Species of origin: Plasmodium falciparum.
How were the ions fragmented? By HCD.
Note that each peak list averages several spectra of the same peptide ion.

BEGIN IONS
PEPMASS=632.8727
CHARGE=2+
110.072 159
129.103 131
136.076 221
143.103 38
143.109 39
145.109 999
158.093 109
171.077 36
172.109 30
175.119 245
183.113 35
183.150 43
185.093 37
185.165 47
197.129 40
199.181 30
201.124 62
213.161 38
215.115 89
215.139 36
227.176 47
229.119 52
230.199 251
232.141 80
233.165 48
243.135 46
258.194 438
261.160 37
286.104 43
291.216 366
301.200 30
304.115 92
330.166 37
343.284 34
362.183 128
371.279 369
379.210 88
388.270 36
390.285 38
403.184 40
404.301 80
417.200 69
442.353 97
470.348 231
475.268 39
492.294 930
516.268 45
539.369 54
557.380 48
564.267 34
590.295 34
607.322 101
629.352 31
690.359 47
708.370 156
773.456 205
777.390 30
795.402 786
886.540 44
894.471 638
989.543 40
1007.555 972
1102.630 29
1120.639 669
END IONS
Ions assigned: 145.109 [whole tag]; 158.093 [y1-NH3+]; 175.119 [y1+]; 185.165 [int LV-CO]; 201.124 [int DL-CO]; 213.161 [int LV]; 215.115 [y2-NH3+]; 229.119 [int DL]; 230.199 [a1+]; 232.141 [y2+]; 233.165 [int LF-CO]; 258.194 [b1+]; 261.160 [int LF]; 286.104 [int STD-H2O]; 304.115 [int STD]; 330.166 [int TDL]; 343.284 [a2+]; 362.183 [y3-NH3+]; 371.279 [b2+]; 379.210 [y3+]; 403.184 [int VSTD]; 417.200 [int STDL]; 442.353 [a3+]; 470.348 [b3+]; 475.268 [y4-NH3+]; 492.294 [y4+]; 539.369 [b4-H2O+]; 557.380 [b4+]; 590.295 [y5-NH3+]; 607.322 [y5+]; 690.359 [y6-H2O+]; 708.370 [y6+]; 773.456 [b6+]; 777.390 [y7-H2O+]; 795.402 [y7+]; 886.540 [b7+]; 894.471 [y8+]; 989.543 [y9-H2O+]; 1007.555 [y9+]
Call: (itraq4)-ILVSTDLFGR (prob. 0.99)
Elemental formula: C55[13C]3H97N14[15N]O16
Cleavages seen: 9 of 9
Order not fixed by the main ion series: none